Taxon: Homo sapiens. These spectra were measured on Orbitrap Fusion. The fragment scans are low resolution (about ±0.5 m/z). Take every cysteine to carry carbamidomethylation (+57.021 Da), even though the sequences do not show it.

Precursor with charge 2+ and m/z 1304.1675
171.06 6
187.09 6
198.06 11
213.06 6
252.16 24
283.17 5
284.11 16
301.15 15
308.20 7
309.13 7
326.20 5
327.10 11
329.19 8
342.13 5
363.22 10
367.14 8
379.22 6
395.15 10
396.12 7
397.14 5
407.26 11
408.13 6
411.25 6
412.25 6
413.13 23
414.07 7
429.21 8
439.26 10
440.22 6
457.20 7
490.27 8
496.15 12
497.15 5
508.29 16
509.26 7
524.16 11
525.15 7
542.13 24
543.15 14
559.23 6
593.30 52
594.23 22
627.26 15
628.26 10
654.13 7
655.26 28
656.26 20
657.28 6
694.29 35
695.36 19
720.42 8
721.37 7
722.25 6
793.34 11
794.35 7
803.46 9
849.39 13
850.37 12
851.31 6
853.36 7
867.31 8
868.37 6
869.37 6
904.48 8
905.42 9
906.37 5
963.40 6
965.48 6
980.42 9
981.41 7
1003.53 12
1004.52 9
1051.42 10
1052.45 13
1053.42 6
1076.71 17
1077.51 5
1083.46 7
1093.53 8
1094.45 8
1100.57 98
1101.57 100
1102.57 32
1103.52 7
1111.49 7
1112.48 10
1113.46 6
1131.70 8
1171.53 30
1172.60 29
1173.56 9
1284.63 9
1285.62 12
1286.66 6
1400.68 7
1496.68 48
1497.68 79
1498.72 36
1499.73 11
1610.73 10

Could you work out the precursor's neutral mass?
2606.320 Da [(m/z − 1.00728) × 2].

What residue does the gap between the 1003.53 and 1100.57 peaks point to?
The observed gap, 97.04, agrees with the residue mass of proline (P), 97.05.

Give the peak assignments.
y2 +PK[+8.0142] (252.16), y4 +DE (496.15), y5 +P (593.30), y6 +T (694.29), y7 +V (793.34), y9 +PL (1003.53), y10 +P (1100.57), y11 +A (1171.53), y12 +I (1284.63), y14 +PD (1496.68), b4 (329.19), b5 +Q (457.20), b9 (869.37), b11 +EL (1111.49), y3-H2O (363.22), b3-H2O (198.06), b5-H2O (439.26), b10-H2O (980.42), b11-H2O (1093.53), b11-NH3 (1094.45), a4 (301.15), a5 (429.21), y4 13C (497.15), y6 13C (695.36), y9 13C (1004.52)

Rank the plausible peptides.
GTGLQPGEEELPDIAPPLVTPDEPK[+8.0142]
ID confidence: confident, 99%